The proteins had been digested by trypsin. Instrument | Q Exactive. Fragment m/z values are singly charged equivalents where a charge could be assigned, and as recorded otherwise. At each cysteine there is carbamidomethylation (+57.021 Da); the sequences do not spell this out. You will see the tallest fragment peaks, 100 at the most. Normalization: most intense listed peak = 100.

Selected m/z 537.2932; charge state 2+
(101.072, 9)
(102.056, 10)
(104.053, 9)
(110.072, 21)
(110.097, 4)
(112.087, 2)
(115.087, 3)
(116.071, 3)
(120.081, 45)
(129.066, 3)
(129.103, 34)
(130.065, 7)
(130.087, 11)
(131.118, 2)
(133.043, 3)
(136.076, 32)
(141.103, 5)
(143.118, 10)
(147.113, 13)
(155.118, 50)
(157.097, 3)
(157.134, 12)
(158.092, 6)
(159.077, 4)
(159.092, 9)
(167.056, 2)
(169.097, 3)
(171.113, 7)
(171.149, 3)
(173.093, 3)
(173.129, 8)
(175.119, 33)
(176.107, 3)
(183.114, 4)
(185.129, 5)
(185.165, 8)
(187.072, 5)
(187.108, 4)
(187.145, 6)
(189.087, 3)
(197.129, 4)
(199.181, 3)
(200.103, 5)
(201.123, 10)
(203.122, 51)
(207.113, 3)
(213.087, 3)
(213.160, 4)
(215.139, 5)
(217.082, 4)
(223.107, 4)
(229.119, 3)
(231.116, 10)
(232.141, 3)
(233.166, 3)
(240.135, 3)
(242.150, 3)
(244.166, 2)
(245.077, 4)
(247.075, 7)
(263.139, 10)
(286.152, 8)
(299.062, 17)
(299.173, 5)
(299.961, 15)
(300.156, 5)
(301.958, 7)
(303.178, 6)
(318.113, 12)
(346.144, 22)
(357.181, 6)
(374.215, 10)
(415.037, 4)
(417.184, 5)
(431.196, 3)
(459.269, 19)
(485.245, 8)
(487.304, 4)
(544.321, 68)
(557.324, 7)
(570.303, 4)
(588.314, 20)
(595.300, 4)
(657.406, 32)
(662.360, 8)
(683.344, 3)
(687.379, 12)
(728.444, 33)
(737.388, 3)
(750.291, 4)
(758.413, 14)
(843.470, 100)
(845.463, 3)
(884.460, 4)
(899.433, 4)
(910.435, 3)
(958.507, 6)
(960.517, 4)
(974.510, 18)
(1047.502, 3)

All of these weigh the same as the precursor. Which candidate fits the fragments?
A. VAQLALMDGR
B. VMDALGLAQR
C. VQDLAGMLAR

VMDALGLAQR, listed as B. In terms of matched b and y ions, the counts are 5 for A, 12 for B and 2 for C.

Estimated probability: 99%
What each peak is:
* 101.07 = imm(Q)
* 104.05 = imm(M)
* 112.09 = imm(R-17)
* 158.09 = y1-17
* 175.12 = y1
* 203.12 = a2
* 231.12 = b2
* 242.15 = internal-ALG
* 286.15 = y2-17
* 300.16 = internal-DAL
* 303.18 = y2
* 318.11 = internal-MDA
* 346.14 = b3
* 357.18 = internal-DALG
* 374.22 = y3
* 417.18 = b4
* 431.20 = internal-MDAL
* 487.30 = y4
* 544.32 = y5
* 657.41 = y6
* 728.44 = y7
* 843.47 = y8
* 974.51 = y9